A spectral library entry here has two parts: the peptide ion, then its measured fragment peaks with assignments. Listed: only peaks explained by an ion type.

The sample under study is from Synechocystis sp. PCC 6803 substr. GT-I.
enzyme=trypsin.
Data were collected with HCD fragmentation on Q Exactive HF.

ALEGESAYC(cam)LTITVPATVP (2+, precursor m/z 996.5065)
157.134 7 a2
185.128 10 b2
215.139 7 y2
252.134 100 int PAT-H2O
270.145 26 int PAT
298.176 6 y3-H2O
300.154 4 int LEG
314.171 4 b3
369.214 24 y4-H2O
482.226 4 b5-H2O
484.277 12 y5
500.235 11 b5
658.304 8 b7
821.370 11 b8
981.392 3 b9
1094.482 9 b10
1095.487 10 b10 M+1
1177.514 13 b11-H2O
1195.532 10 b11
1290.604 12 b12-H2O
1391.651 17 b13-H2O
1490.716 3 b14-H2O
P(correct): 99%

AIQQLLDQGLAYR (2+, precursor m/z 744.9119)
157.134 54 a2
175.119 16 y1
185.129 27 b2
242.150 12 int IQ
257.124 38 int QQ
313.187 29 b3
321.156 1 y2-NH3
338.183 15 y2
370.209 12 int IQQ
409.219 27 y3
414.197 2 int LDQG
423.234 3 b4-H2O
424.219 8 b4-NH3
441.246 21 b4
483.290 1 int IQQL
522.304 5 y4
526.336 7 a5
536.319 2 b5-H2O
537.303 6 b5-NH3
554.330 16 b5
579.325 26 y5
579.816 3 y10-H2O 2+
643.846 45 y11-H2O 2+
667.417 2 b6
690.356 9 y6-NH3
707.384 52 y6
804.401 2 y7-H2O
805.384 5 y7-NH3
822.411 76 y7
935.495 100 y8
967.520 2 b9
1031.551 1 y9-NH3
1048.579 68 y9
1158.631 8 y10-H2O
1159.614 16 y10-NH3
1176.637 51 y10
1287.672 13 y11-NH3
1304.701 16 y11
P(correct): 99%

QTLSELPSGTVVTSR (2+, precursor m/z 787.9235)
185.092 4 int PS
199.072 9 int SE-H2O
202.119 4 a2
212.103 9 b2-H2O
217.082 5 int SE
230.114 11 b2
312.155 2 int LSE-H2O
325.187 6 b3-H2O
326.171 3 b3-NH3
330.166 5 int LSE
343.198 4 b3
363.198 3 y3
412.220 3 b4-H2O
413.202 6 b4-NH3
452.248 4 y9 2+
462.268 2 y4
541.262 10 b5-H2O
559.272 5 b5
654.346 6 b6-H2O
719.407 3 y7
778.918 15 p-H2O 2+
806.436 4 y8
885.478 3 y9-H2O
903.490 100 y9
1016.574 20 y10
1145.618 8 y11
1232.649 18 y12
1345.733 10 y13
P(correct): 99%